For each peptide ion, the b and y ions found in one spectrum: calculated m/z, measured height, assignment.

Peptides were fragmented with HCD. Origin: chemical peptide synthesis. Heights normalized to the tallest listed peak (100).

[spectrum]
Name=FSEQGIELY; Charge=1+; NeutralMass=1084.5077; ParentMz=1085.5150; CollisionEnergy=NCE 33
peak|peak_mz|height [%]|Annotation
1|182.081|26|y1
2|235.108|42|b2
3|295.165|31|y2
4|364.150|43|b3
5|424.208|6|y3
6|492.209|51|b4
7|537.292|2|y4
8|549.230|100|b5
9|662.314|40|b6
10|722.372|8|y6
11|791.357|39|b7
12|851.415|2|y7
13|904.441|6|b8

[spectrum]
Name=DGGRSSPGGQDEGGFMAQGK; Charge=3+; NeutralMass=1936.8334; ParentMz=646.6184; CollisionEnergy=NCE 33
peak|peak_mz|height [%]|Annotation
1|147.113|8|y1
2|173.056|4|b2
3|204.134|35|y2
4|280.625|1|b6²⁺
5|329.151|6|b7²⁺
6|332.193|27|y3
7|341.173|2|y6²⁺
8|357.662|11|b8²⁺
9|386.173|27|b9²⁺
10|386.178|27|b4
11|403.230|51|y4
12|450.202|13|b10²⁺
13|473.210|9|b5
14|507.715|11|b11²⁺
15|534.270|42|y5
16|560.242|94|b6
17|572.237|9|b12²⁺
18|600.747|2|b13²⁺
19|629.258|6|b14²⁺
20|657.295|2|b7
21|681.339|15|y6
22|689.806|7|y14²⁺
23|702.792|2|b15²⁺
24|714.317|52|b8
25|738.360|30|y7
26|768.313|1|b16²⁺
27|771.338|54|b9
28|795.382|100|y8
29|883.400|1|y18²⁺
30|899.397|34|b10
31|924.424|24|y9
32|1014.424|27|b11
33|1039.451|32|y10
34|1143.466|4|b12
35|1257.509|6|b14
36|1281.553|2|y13

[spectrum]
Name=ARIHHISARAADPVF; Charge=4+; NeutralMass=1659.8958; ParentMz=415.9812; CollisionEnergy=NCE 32
peak|peak_mz|height [%]|Annotation
1|166.086|49|y1
2|228.146|1|b2
3|308.177|18|b5²⁺
4|341.230|1|b3
5|348.205|1|b9³⁺
6|364.719|5|b6²⁺
7|395.564|2|b11³⁺
8|408.235|2|b7²⁺
9|433.906|55|b12³⁺
10|466.257|4|b13³⁺
11|478.288|26|b4
12|499.280|1|b14³⁺
13|521.805|3|b9²⁺
14|557.323|1|b10²⁺
15|592.842|4|b11²⁺
16|615.347|11|b5
17|650.355|100|b12²⁺
18|698.881|11|b13²⁺

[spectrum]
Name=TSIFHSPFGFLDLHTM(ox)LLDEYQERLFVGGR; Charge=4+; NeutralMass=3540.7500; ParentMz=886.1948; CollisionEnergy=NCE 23
peak|peak_mz|height [%]|Annotation
1|175.119|9|y1
2|302.171|12|b3
3|449.239|15|b4
4|586.298|48|b5
5|612.828|14|y10²⁺
6|673.330|57|b6
7|675.330|14|b12²⁺
8|677.349|38|y11²⁺
9|694.014|26|y17³⁺
10|731.709|100|y18³⁺
11|731.872|10|b13²⁺
12|734.863|10|y12²⁺
13|770.383|22|b7
14|800.401|27|b14²⁺
15|850.925|15|b15²⁺
16|921.464|17|y15²⁺
17|957.150|56|y24³⁺
18|971.988|29|y16²⁺
19|986.160|51|y25³⁺
20|1031.847|23|y26³⁺
21|1040.518|22|y17²⁺
22|1154.573|18|y19²⁺
23|1349.652|22|b12

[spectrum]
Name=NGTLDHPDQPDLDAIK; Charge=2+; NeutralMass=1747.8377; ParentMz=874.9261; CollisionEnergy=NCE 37
peak|peak_mz|height [%]|Annotation
1|147.113|100|y1
2|172.072|12|b2
3|260.197|34|y2
4|273.119|28|b3
5|331.234|40|y3
6|446.261|19|y4
7|501.230|17|b5
8|559.345|28|y5
9|595.757|6|b11²⁺
10|638.289|75|b6
11|652.299|5|b12²⁺
12|709.813|5|b13²⁺
13|735.342|8|b7
14|771.425|39|y7
15|850.369|29|b8
16|899.483|8|y8
17|978.428|69|b9
18|1014.510|13|y9
19|1111.563|59|y10
20|1190.507|28|b11
21|1248.622|7|y11
22|1303.591|6|b12
23|1418.618|26|b13
24|1489.655|20|b14
25|1602.740|6|b15

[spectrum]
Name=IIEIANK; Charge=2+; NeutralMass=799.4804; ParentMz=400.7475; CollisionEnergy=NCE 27
peak|peak_mz|height [%]|Annotation
1|147.113|4|y1
2|227.175|25|b2
3|261.156|21|y2
4|332.193|27|y3
5|344.205|3|y6²⁺
6|356.218|6|b3
7|445.277|21|y4
8|469.302|1|b4
9|574.320|100|y5
10|687.404|35|y6

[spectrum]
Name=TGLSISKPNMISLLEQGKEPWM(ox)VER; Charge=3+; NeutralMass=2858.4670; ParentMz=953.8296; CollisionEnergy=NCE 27
peak|peak_mz|height [%]|Annotation
1|159.076|9|b2
2|175.119|21|y1
3|272.160|16|b3
4|304.162|7|y2
5|359.193|28|b4
6|403.230|9|y3
7|472.277|12|b5
8|550.265|6|y4
9|559.309|10|b6
10|574.282|8|y9²⁺
11|615.332|14|b12²⁺
12|638.311|17|y10²⁺
13|687.404|19|b7
14|702.832|6|y11²⁺
15|792.937|10|b15²⁺
16|833.397|54|y6
17|859.433|8|y14²⁺
18|885.477|12|b17²⁺
19|915.975|6|y15²⁺
20|949.524|7|b18²⁺
21|962.440|28|y7
22|1014.046|33|b19²⁺
23|1029.540|8|b10
24|1087.043|100|y18²⁺
25|1090.535|8|y8
26|1142.624|21|b11
27|1147.556|27|y9
28|1151.090|16|y19²⁺
29|1194.606|56|y20²⁺
30|1229.656|8|b12
31|1251.148|6|y21²⁺
32|1275.615|13|y10
33|1294.664|12|y22²⁺
34|1342.740|16|b13
35|1404.658|22|y11
36|1455.824|14|b14
37|1517.742|6|y12
38|1584.867|9|b15

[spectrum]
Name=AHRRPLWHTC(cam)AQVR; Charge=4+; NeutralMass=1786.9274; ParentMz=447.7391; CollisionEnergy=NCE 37
peak|peak_mz|height [%]|Annotation
1|175.119|67|y1
2|209.103|17|b2
3|261.156|14|b4²⁺
4|274.187|27|y2
5|365.204|10|b3
6|366.225|13|b6²⁺
7|385.881|19|b9³⁺
8|402.246|42|y3
9|439.224|18|b10³⁺
10|459.264|19|b7²⁺
11|462.904|4|b11³⁺
12|473.283|100|y4
13|521.306|4|b4
14|527.794|51|b8²⁺
15|578.318|6|b9²⁺
16|633.314|88|y5
17|634.322|26|y10²⁺
18|658.333|5|b10²⁺
19|693.852|5|b11²⁺
20|731.442|6|b6
21|734.361|35|y6
22|871.420|5|y7
23|917.522|8|b7

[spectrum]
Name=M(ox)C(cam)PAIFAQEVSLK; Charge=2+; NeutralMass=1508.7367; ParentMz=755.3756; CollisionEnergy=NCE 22
peak|peak_mz|height [%]|Annotation
1|147.113|3|y1
2|260.197|2|y2
3|308.073|100|b2
4|347.229|9|y3
5|405.126|3|b3
6|446.297|3|y4
7|476.163|14|b4
8|575.340|3|y5
9|589.247|28|b5
10|601.843|26|y11²⁺
11|681.858|4|y12²⁺
12|703.398|6|y6
13|736.316|8|b6
14|774.436|15|y7
15|807.353|3|b7
16|921.504|45|y8
17|935.411|2|b8
18|1034.588|12|y9
19|1064.454|2|b9
20|1105.625|4|y10
21|1163.522|4|b10
22|1202.678|97|y11
23|1250.554|1|b11
24|1362.709|1|y12

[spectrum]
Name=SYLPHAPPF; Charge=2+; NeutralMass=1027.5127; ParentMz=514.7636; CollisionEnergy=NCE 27
peak|peak_mz|height [%]|Annotation
1|166.086|12|y1
2|251.103|98|b2
3|263.139|31|y2
4|335.171|4|b6²⁺
5|360.192|93|y3
6|364.187|13|b3
7|383.698|7|b7²⁺
8|389.716|16|y7²⁺
9|431.229|14|y4
10|432.224|4|b8²⁺
11|471.248|1|y8²⁺
12|568.288|14|y5
13|598.298|2|b5
14|665.341|100|y6
15|669.336|19|b6
16|766.388|15|b7
17|778.425|65|y7
18|941.488|1|y8

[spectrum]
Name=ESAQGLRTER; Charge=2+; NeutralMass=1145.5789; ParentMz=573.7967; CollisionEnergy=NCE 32
peak|peak_mz|height [%]|Annotation
1|175.119|97|y1
2|217.082|13|b2
3|288.119|5|b3
4|304.162|6|y2
5|366.212|9|y6²⁺
6|405.209|25|y3
7|422.220|5|b8²⁺
8|430.241|8|y7²⁺
9|465.759|11|y8²⁺
10|509.275|100|y9²⁺
11|586.283|4|b6
12|731.416|6|y6
13|742.384|6|b7
14|843.432|15|b8
15|972.474|54|b9

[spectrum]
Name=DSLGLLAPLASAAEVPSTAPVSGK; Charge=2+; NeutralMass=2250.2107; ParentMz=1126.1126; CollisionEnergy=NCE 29
peak|peak_mz|height [%]|Annotation
1|204.134|3|y2
2|291.166|9|y3
3|373.172|19|b4
4|486.256|21|b5
5|487.287|38|y5
6|558.325|11|y6
7|599.340|20|b6
8|670.377|26|b7
9|791.428|11|y17²⁺
10|843.457|100|y9
11|942.525|17|y10
12|951.551|4|b10
13|1071.568|10|y11
14|1142.605|15|y12
15|1213.642|8|y13
16|1300.674|14|y14
17|1371.711|9|y15
18|1581.848|61|y17
19|1652.885|13|y18

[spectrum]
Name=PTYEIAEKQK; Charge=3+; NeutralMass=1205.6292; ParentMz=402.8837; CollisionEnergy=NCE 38
peak|peak_mz|height [%]|Annotation
1|147.113|44|y1
2|199.108|72|b2
3|275.171|69|y2
4|362.171|52|b3
5|403.266|62|y3
6|491.214|100|b4
7|532.309|40|y4
8|603.346|82|y5
9|716.430|27|y6
10|845.473|22|y7

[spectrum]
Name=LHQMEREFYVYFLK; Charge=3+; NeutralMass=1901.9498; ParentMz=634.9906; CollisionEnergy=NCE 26
peak|peak_mz|height [%]|Annotation
1|147.113|12|y1
2|251.150|37|b2
3|260.197|7|y2
4|379.209|7|b3
5|398.200|1|b6²⁺
6|407.265|1|y3
7|536.256|6|b8²⁺
8|570.329|4|y4
9|617.787|12|b9²⁺
10|632.840|3|y9²⁺
11|667.322|21|b10²⁺
12|669.397|2|y5
13|697.361|4|y10²⁺
14|748.853|16|b11²⁺
15|762.881|16|y11²⁺
16|822.387|8|b12²⁺
17|826.911|100|y12²⁺
18|832.460|4|y6
19|895.440|9|y13²⁺